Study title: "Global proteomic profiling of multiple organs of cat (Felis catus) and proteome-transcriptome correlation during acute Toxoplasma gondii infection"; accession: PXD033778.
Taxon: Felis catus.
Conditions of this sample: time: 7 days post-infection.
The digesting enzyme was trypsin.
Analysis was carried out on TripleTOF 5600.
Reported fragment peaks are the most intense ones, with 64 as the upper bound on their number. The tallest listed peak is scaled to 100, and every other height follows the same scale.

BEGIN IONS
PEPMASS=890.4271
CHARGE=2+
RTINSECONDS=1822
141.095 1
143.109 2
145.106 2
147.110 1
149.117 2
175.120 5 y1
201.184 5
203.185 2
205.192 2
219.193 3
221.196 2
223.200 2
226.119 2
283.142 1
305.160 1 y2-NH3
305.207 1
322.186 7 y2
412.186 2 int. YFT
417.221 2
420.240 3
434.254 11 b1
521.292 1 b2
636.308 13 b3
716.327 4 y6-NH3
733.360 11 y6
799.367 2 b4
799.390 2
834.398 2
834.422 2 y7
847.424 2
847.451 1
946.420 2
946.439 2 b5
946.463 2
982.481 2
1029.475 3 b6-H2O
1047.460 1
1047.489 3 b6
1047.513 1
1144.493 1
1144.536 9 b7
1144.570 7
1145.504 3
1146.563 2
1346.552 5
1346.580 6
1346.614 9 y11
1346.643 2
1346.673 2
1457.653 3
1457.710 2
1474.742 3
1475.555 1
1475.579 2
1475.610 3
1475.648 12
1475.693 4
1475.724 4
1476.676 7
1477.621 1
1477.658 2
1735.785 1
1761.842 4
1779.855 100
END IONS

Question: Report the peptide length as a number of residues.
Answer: It has 12 residues.

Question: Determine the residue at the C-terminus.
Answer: Arginine, written R.

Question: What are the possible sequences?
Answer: (itraq8)-ESDYFTPQGEFR (prob. 99%)

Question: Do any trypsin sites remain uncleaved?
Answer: The peptide contains none.

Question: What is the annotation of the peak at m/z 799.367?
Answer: The peak at m/z 799.367 is the ion b4, which here means the first 4 residues (ESDY), charge 1+.

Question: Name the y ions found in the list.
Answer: y1, y2, y6, y7 and y11.